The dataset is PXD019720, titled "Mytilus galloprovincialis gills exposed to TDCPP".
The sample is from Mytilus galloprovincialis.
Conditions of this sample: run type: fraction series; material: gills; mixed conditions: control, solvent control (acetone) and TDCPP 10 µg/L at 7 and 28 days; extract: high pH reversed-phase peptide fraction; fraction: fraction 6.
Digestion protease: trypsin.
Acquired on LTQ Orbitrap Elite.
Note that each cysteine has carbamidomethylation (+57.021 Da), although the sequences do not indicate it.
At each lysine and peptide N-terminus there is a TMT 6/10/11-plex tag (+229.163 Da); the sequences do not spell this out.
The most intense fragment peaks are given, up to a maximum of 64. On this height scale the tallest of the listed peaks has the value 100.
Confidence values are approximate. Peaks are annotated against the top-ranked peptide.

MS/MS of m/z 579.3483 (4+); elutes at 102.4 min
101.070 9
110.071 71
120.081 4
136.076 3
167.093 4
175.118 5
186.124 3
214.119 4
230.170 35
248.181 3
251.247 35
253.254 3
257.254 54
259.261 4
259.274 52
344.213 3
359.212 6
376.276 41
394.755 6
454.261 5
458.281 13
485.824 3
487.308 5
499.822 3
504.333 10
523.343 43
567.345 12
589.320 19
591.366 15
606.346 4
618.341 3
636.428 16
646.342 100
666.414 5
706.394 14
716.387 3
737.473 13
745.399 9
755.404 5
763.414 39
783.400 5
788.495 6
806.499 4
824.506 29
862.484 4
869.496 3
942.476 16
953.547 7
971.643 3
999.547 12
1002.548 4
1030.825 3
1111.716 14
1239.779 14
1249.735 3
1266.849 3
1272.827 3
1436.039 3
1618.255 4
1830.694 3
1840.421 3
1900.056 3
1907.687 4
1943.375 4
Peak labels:
376.276: y1 +K
504.333: y2 +Q
591.366: y3 +S
706.394: y4 +D
763.414: y5 +G
862.484: y6 +V
344.213: b1 +N
788.495: b3 +SK
394.755: b3++
499.822: b5++ +PI
1111.716: b6 +I
1239.779: b7 +Q
487.308: y2-NH3
745.399: y5-H2O
101.070: Q immonium
230.170: tag ion
Ranked matches:
  NSKPIIQVNVGDSQK - 0.99
PTMs: only the fixed ones
Formula: C93[13C]12H179N24[15N]3O30
Share of listed intensity explained: 27%
Cleavages seen: 11 of 14
Order not shown by the fragments: S2-K3, P4-I5, V8-N9
Another precursor seems to contribute: EVMGHESTLFK [z=3] - b2 458.281, y2 523.343, b3 589.320, y3 636.428, b4 646.342, y4 737.473, b5 783.400, y5 824.506, y6 953.547